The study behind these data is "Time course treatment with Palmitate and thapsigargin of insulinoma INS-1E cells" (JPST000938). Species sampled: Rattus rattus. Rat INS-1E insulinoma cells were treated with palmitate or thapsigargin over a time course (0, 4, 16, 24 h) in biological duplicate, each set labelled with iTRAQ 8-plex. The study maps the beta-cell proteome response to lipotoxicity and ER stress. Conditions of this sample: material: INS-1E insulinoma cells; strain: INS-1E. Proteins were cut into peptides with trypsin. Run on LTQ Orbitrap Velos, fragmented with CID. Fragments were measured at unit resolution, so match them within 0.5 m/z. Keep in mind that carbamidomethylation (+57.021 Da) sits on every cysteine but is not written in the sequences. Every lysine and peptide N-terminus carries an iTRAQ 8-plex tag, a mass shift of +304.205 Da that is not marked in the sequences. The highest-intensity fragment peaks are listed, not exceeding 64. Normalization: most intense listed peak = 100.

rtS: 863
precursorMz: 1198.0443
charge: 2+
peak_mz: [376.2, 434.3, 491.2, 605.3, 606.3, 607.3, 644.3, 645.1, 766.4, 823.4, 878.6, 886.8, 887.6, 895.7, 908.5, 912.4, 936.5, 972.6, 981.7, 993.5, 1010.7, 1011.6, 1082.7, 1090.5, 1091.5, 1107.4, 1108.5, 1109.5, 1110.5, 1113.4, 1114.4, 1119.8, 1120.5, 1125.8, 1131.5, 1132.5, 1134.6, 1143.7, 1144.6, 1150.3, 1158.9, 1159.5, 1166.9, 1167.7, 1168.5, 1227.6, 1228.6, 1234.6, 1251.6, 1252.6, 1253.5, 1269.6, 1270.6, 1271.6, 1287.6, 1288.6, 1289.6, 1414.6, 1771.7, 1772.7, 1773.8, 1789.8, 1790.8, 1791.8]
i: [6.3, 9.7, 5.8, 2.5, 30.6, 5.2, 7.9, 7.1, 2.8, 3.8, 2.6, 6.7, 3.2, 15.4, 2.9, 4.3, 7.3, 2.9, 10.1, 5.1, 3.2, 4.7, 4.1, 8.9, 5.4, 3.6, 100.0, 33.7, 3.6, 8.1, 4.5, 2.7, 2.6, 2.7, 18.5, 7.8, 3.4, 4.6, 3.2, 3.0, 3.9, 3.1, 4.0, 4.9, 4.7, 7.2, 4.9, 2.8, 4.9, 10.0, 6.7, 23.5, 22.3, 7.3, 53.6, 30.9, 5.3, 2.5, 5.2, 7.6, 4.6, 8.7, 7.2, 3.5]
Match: EGDCGLGDSGPPGTSGRDNSR
Reliability: 99%
Chemical formula: C86[13C]7H151N32[15N]O39S | Backbone bonds with an ion: 9 of 20 | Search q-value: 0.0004 | Measured neutral mass: 2394.074 Da
Labelled peaks:
376.2 → y3
434.3 → b1
606.3 → b3
607.3 → b3 isotope
644.3 → y13^2
766.4 → b4
823.4 → b5
895.7 → y18^2
908.5 → a6
936.5 → b6
981.7 → y20^2
993.5 → b7
1090.5 → b8-H2O
1108.5 → b8
1109.5 → b8 isotope
1234.6 → b10-H2O
1252.6 → b10
1253.5 → b10 isotope
1269.6 → y13-H2O
1287.6 → y13
1288.6 → y13 isotope
1771.7 → y18-H2O
1772.7 → y18-NH3
1773.8 → y18-NH3 isotope
1789.8 → y18
1790.8 → y18 isotope